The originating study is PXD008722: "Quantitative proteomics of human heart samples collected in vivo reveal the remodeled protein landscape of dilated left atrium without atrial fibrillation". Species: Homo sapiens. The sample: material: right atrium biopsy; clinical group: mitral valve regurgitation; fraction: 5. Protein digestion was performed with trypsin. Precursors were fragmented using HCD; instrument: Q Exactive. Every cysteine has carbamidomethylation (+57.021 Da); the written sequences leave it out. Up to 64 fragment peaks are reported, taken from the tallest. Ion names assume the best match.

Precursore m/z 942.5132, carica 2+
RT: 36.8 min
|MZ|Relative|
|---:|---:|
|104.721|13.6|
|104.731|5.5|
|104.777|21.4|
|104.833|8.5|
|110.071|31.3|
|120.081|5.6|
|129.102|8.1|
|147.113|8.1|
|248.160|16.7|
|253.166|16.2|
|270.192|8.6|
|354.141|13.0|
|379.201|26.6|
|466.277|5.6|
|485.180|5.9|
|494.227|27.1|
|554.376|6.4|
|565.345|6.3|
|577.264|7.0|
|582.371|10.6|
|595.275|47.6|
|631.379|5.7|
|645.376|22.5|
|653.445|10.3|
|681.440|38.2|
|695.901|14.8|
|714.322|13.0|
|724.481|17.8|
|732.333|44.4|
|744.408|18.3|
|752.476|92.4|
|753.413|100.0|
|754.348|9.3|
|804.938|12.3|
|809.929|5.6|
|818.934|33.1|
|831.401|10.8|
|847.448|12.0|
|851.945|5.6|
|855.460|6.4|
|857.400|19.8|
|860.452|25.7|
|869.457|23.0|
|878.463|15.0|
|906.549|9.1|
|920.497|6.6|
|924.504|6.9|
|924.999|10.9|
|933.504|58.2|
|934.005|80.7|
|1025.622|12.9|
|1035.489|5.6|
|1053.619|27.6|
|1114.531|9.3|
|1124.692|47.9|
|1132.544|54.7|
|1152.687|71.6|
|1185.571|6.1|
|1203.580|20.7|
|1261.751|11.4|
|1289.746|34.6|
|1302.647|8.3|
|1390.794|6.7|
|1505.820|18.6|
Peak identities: y1 +K (147.113), y2 +T (248.160), y3 +M (379.201), y4 +D (494.227), y5 +T (595.275), y6 +H (732.333), y7 +V (831.401), y9 +GF (1035.489), y10 +P (1132.544), y11 +A (1203.580), y12 +V (1302.647), b2 +IR (270.192), b5 +VNV (582.371), b6 +V (681.440), b7 +A (752.476), b9 +PG (906.549), b10 +F (1053.619), b11 +V (1152.687), b12 +H (1289.746), b12++ (645.376), b13 +T (1390.794), b13++ (695.901), b14 +D (1505.820), b14++ (753.413), b15++ +M (818.934), b16++ +T (869.457), y1-H2O (129.102), y5-H2O (577.264), y6-H2O (714.322), y10-H2O (1114.531), y11-H2O (1185.571), b2-NH3 (253.166), b4-NH3 (466.277), b5-NH3 (565.345), b14-H2O++ (744.408), b15-H2O++ (809.929), b16-H2O++ (860.452), a5 (554.376), a6 (653.445), a7 (724.481), a10 (1025.622), a11 (1124.692), a12 (1261.751), prec-H2O++ (933.504), prec-NH3++ (934.005), int HTD (354.141), int HTDM (485.180), immonium H (110.071), immonium F (120.081)
Assignment: IRVNVVAPGFVHTDMTK
Est. probability: 0.99
Not ruled out: none in contention
Mods: none
Molecular formula: C84H138N24O23S
Calculated mass: 1883.0087 Da
Mass error: +1.6 ppm
Explained intensity: 88%
Backbone bonds with an ion: 13 of 16
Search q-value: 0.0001
From protein: 3-oxoacyl-[acyl-carrier-protein] reductase (CBR4, Q8N4T8)
Location: 171-187
Taxon: Homo sapiens
Observed mass: 1883.012 Da
Order taken from the database: I1-R2, V3-V5